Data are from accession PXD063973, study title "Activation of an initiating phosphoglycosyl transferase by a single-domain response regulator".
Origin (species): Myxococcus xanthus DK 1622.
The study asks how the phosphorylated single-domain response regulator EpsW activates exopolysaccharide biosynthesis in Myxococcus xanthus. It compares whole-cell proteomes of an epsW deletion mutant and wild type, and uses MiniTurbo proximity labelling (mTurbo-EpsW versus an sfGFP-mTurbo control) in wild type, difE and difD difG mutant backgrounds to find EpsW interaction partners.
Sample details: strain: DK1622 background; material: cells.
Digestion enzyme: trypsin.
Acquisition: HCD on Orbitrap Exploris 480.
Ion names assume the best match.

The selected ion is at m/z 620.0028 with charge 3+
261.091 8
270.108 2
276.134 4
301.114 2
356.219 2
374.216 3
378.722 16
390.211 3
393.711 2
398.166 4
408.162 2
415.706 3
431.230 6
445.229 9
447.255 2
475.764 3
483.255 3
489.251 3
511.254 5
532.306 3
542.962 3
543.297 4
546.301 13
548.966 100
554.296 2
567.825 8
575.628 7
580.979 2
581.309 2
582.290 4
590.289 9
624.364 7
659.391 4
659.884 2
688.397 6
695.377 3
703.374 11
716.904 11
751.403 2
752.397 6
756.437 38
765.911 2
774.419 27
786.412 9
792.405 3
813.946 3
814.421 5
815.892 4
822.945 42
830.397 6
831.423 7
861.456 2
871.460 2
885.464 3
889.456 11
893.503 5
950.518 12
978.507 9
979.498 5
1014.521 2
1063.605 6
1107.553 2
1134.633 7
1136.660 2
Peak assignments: 390.211 y4 | 546.301 y6 | 659.391 y7 | 756.437 y8 | 378.722 y8(2+) | 893.503 y9 | 447.255 y9(2+) | 950.518 y10 | 475.764 y10(2+) | 1063.605 y11 | 532.306 y11(2+) | 1134.633 y12 | 567.825 y12(2+) | 624.364 y13(2+) | 659.884 y14(2+) | 688.397 y15(2+) | 716.904 y16(2+) | 774.419 y17(2+) | 822.945 y18(2+) | 548.966 y18(3+) | 765.911 y17-17(2+) | 813.946 y18-18(2+) | 871.460 y19-17(2+) | 270.108 int(PN[Deamidated]G) | 301.114 int(N[Deamidated]GGA) | 398.166 int(PN[Deamidated]GGA) | 511.254 int(PN[Deamidated]GGAI)
Sequences that fit: {"VNPN[Deamidated]GGAIALGHPLGVSGAR": "very high"}
Theoretical neutral mass: 1856.9857 Da
Mass error: +0.5 ppm
Share of listed intensity explained: 66%
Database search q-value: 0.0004
From protein: acetyl-CoA C-acyltransferase (MXAN_5135, Q1D234)
Residues: 343-362
Organism: Myxococcus xanthus
Neutral mass: 1856.987 Da
Residues whose order the peaks leave open: V1-N2, G15-V16, S17-R20